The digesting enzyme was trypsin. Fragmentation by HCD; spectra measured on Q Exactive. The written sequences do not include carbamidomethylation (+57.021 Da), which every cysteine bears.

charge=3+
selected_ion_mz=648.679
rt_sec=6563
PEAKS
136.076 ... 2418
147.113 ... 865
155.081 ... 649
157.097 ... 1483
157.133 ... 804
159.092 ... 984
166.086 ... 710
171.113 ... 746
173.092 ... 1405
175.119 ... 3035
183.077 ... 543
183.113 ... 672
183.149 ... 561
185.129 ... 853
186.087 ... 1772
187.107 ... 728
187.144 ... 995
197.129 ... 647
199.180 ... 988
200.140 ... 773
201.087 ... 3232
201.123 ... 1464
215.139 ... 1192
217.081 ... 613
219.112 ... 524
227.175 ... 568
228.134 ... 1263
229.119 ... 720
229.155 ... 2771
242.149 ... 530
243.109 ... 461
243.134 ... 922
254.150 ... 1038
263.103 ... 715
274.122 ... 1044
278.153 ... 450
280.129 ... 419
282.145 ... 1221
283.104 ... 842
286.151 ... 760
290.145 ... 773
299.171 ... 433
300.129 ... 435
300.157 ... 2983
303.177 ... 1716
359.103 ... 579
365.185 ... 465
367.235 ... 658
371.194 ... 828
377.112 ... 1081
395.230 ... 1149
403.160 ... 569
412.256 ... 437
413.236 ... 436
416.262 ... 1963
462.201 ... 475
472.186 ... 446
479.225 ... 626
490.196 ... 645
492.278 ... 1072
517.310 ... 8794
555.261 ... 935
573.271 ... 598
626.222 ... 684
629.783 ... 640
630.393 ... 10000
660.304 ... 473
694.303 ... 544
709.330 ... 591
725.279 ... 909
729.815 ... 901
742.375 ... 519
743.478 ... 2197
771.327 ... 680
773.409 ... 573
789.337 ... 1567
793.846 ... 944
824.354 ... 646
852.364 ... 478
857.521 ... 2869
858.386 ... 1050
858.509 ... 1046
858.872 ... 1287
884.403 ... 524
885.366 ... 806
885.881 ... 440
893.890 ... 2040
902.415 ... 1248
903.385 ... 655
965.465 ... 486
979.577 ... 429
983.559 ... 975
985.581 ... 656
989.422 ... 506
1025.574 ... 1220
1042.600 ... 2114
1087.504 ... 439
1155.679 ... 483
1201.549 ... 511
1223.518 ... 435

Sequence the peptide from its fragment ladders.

From precursor m/z 648.679 and charge 3+, the neutral mass comes to 1943.015 Da.

y ions read from the C-terminal end; the starting point is water plus a proton (19.018):
y1 175.119: +156.101 = R
y2 303.177: +128.058 = Q
y3 416.262: +113.085 = L/I
y4 517.310: +101.048 = T
y5 630.393: +113.083 = L/I
y6 743.478: +113.085 = L/I
y7 857.521: +114.043 = N
y8 985.581: +128.060 = Q
y9 1042.600: +57.019 = G
y10 1155.679: +113.079 = L/I
Intact peptide (MH+) less the final y ion: 788.34 = a gap, left open

For the b series, read from the N-terminus and start from a proton (1.007):
b2 201.087: +200.080 = a gap (could be A + E, in either order)
b3 300.157: +99.070 = V
b4 413.236: +113.079 = L/I
b5 573.271: +160.035 = C(+57.02)
b6 660.304: +87.033 = S
b7 789.337: +129.033 = E
b? 1087.504: +298.167 = a gap, left open
b? 1201.549: +114.045 = N

Putting the steps together: <200.080>VLCSELGQNLLTLQR. This is not a full sequence. Each L may be isoleucine.

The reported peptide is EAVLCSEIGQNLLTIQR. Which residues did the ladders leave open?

- EA: calculated 200.080, observed 200.080
The whole peptide comes to 1943.015 Da, against 1943.015 measured.

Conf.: 99%
Fragment annotation: 175.12 y_1; 303.18 y_2; 416.26 y_3; 517.31 y_4; 630.39 y_5; 743.48 y_6; 857.52 y_7; 985.58 y_8; 1042.60 y_9; 1155.68 y_10; 201.09 b_2; 300.16 b_3; 413.24 b_4; 573.27 b_5; 660.30 b_6; 789.34 b_7; 1087.50 b_10; 1201.55 b_11; 286.15 y_2-NH3; 1025.57 y_9-NH3; 183.08 b_2-H2O; 282.15 b_3-H2O; 395.23 b_4-H2O; 555.26 b_5-H2O; 771.33 b_7-H2O; 173.09 a_2; 171.11 internal-AV; 186.09 internal-GQ; 187.14 internal-LT-CO; 197.13 internal-LT-H2O; 199.18 internal-LL-CO; 200.14 internal-NL-CO; 215.14 internal-LT; 217.08 internal-SE; 227.18 internal-LL; 228.13 internal-NL; 242.15 internal-IQ; 243.11 internal-QN; 243.13 internal-EI; 274.12 internal-LC; 299.17 internal-IGQ; 300.13 internal-GQN; 359.10 internal-CSE-H2O; 377.11 internal-CSE; 490.20 internal-LCSE